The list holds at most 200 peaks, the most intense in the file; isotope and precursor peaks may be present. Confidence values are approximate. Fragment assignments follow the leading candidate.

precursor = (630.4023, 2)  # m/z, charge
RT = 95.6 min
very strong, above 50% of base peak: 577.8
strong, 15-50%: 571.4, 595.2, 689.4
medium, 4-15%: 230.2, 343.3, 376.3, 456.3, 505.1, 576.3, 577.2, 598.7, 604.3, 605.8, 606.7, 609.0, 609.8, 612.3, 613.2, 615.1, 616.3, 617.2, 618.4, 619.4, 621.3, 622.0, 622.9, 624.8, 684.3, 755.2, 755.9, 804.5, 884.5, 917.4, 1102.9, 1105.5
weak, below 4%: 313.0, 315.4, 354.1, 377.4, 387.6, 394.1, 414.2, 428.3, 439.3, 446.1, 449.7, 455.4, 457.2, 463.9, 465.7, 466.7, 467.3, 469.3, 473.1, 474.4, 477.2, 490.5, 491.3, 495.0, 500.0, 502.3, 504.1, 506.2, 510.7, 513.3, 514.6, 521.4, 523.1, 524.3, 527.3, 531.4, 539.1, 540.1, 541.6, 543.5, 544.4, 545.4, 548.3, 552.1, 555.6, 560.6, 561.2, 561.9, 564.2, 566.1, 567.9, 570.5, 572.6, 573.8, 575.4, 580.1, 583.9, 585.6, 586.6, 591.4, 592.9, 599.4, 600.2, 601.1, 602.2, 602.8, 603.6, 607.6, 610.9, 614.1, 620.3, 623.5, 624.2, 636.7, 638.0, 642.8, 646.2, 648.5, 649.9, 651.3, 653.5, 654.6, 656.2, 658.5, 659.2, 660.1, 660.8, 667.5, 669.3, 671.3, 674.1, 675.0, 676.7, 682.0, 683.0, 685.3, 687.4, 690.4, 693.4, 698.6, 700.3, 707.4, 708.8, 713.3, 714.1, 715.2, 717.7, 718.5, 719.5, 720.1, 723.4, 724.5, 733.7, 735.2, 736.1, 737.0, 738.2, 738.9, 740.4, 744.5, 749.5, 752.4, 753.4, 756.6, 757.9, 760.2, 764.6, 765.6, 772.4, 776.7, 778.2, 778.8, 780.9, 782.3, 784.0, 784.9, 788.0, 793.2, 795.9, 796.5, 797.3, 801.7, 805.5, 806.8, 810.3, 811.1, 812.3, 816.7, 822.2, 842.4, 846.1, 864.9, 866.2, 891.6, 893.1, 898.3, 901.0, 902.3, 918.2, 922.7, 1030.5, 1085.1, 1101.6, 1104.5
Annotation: b3 (571.4), y4 (689.4), b1 (343.3), b2 (456.3), y5 (804.5), p-H2O++ (621.3), y6 (917.4), y2 (505.1), b4 (684.3), y3 (576.3), y1 (376.3), b6 (884.5), y4 13C (690.4), y4-H2O (671.3), y6 13C (918.2), b2 13C (457.2), b4 13C (685.3), y1 13C (377.4), y2 13C (506.2), y5 13C (805.5)
Candidate sequences:
1. (tmt)-LLDIAEK(tmt): 0.98
Elemental formula: C52[13C]8H104N10[15N]2O16
Intensity explained: 25%
Bond coverage: 6 of 6
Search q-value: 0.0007
Protein: Replication factor C subunit 4 (Rfc4, Q99J62)
Residues: 211-217
Protein's organism: Mus musculus
Measured neutral mass: 1258.790 Da

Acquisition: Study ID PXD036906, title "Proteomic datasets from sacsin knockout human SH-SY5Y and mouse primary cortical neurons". This one is from Mus musculus. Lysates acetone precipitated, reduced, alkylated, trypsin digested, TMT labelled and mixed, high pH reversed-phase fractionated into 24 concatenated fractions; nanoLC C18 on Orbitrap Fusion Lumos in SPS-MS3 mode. The digestion used trypsin. The peptide ions were fragmented by CID. Fragments were measured at unit resolution, so match them within 0.5 m/z.